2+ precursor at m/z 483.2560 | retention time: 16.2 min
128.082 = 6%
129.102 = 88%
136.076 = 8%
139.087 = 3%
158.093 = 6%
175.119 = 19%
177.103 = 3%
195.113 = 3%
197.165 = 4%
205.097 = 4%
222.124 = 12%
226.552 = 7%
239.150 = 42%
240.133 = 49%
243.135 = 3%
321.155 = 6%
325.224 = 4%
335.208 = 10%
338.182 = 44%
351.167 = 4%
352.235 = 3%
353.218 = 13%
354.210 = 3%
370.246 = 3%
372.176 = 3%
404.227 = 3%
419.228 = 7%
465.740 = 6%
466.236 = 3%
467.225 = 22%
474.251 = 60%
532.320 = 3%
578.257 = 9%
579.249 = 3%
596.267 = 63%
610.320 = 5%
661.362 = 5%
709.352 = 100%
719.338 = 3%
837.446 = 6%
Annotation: 136.076 immonium Y, 158.093 y1-NH3, 175.119 y1, 239.150 b2-H2O, 240.133 b2-NH3, 243.135 internal IE, 321.155 y2-NH3, 338.182 y2, 352.235 b3-H2O, 353.218 b3-NH3, 370.246 b3, 372.176 internal IEE, 419.228 y6²⁺, 467.225 y3, 474.251 parent-H2O²⁺, 578.257 y4-H2O, 596.267 y4, 610.320 b5-H2O, 709.352 y5, 837.446 y6
Proposed peptide: QKIEEYR
Conf.: firm
Mods: none | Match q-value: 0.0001 | Organism: Fervidobacterium pennivorans | Observed mass: 964.497 Da

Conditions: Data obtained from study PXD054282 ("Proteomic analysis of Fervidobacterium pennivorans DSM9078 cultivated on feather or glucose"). The sample was prepared from Fervidobacterium pennivorans DSM 9078. The sample: strain: DSM 9078; genome: CP003260. For digestion, trypsin was used. Source instrument: Orbitrap Exploris 480.